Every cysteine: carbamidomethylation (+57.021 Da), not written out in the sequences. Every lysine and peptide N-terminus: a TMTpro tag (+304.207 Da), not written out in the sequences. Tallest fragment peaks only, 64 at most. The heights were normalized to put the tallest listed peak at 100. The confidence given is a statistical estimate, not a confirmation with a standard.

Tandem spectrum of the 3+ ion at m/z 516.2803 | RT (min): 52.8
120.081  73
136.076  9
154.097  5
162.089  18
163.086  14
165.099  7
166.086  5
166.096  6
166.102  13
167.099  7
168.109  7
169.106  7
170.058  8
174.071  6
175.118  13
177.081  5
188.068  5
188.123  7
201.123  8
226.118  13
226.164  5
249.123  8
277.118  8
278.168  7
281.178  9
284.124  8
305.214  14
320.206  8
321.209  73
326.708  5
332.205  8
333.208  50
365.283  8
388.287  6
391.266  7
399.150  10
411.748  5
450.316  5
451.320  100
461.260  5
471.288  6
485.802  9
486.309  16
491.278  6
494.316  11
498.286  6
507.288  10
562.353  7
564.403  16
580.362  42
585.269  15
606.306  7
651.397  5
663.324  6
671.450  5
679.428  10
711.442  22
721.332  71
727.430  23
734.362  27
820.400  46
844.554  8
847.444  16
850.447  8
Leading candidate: ADDDVFEK (almost certain)
Elemental formula: C56[13C]14H109N11[15N]4O23 | Monoisotopic mass: 1545.8172 Da | Bond coverage: 6 of 7 | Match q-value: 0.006 | Measured neutral mass: 1545.819 Da | Order taken from the database: A1-D2
Explained peaks: 451.320 y1 | 120.081 imm F | 721.332 b4 | 820.400 b5 | 580.362 y2 | 727.430 y3 | 305.214 cleaved tag | 606.306 b3 | 562.353 y2-H2O | 491.278 b2 | 226.164 y1++

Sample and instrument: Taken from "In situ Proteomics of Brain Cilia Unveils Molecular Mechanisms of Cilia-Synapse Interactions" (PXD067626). The sample was sourced from Mus musculus. Conditions of this sample: extract: streptavidin-enriched biotinylated proteins; fraction: fraction 1. The peptides come from proteins digested with trypsin. Fragmentation used: HCD.